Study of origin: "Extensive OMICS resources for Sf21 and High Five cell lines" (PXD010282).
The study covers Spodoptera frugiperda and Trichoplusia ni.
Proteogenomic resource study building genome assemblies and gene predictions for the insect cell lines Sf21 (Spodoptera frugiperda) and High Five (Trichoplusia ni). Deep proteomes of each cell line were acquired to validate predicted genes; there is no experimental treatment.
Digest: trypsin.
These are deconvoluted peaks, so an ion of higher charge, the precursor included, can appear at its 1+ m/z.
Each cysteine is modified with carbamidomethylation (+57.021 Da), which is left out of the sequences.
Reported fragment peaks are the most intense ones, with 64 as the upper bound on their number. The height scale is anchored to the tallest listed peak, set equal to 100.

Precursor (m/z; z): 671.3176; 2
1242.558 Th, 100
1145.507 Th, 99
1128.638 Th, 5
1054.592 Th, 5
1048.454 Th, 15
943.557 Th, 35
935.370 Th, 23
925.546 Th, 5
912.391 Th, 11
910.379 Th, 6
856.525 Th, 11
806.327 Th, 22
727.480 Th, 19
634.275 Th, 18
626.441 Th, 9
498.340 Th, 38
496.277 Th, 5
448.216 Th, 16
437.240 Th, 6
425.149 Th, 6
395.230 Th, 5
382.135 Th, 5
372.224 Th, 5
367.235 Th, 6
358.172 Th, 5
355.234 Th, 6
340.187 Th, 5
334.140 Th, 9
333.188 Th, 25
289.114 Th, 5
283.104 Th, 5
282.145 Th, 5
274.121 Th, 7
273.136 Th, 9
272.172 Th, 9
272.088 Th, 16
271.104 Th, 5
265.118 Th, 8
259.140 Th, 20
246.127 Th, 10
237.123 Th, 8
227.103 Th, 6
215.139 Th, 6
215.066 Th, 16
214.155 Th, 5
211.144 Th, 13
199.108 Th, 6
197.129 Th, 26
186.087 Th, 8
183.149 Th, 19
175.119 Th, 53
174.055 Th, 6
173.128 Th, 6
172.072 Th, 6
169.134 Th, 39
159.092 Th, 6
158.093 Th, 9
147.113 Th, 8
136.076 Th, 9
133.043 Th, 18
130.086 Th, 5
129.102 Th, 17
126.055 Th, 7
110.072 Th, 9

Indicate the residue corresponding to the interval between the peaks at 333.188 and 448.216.
The spacing of 115.028 matches aspartate (D), whose residue mass is 115.027.

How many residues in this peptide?
It contains 13 residues.

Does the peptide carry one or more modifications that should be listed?
Negative.

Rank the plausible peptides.
VPPLEGDADDASR
Reliability: 0.99
Other candidates: none

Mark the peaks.
y_1	175.119
y_3	333.188
y_4	448.216
y_6	634.275
y_8	806.327
y_9	935.370
y_10	1048.454
y_11	1145.507
y_12	1242.558
b_2	197.129
y_1-17	158.093
a_2	169.134
internal PL-28	183.149
internal PL	211.144
internal PLE	340.187
internal PPLE	437.240

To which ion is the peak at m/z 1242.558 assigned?
It is y_12 at m/z 1242.558: the last 12 residues (PPLEGDADDASR), charge 1+.

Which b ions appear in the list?
b2.

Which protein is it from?
Heat shock protein 83 (A0A6M3Z4U2, Spodoptera frugiperda), residues 700 to 712 (other genes whose proteins hold it: 3).

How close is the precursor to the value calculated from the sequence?
Computed m/z 671.3177, giving -0.1 ppm error.